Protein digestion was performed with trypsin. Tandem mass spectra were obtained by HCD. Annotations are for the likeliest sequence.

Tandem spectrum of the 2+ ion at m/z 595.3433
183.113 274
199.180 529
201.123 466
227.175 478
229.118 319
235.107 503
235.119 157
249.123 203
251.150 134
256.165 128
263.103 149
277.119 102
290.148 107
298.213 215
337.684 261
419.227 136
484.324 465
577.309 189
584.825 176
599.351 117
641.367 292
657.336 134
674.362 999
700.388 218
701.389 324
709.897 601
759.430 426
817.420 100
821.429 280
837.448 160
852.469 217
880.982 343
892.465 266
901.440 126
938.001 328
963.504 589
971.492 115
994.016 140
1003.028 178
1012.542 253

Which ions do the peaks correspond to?
577.309 -> y5+, 674.362 -> y6+, 337.684 -> y6++, 821.429 -> y7+, 892.465 -> y8+, 963.504 -> y9+, 227.175 -> b2+, 298.213 -> b3+, 657.336 -> y6-NH3+, 199.180 -> a2+, 256.165 -> internal-LAA, 290.148 -> internal-AAF

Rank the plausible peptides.
LLAAFPPFASR, very likely, 90%

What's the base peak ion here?
m/z 674.362 is labelled y6+, which refers to the last 6 residues (PPFASR), charge 1+.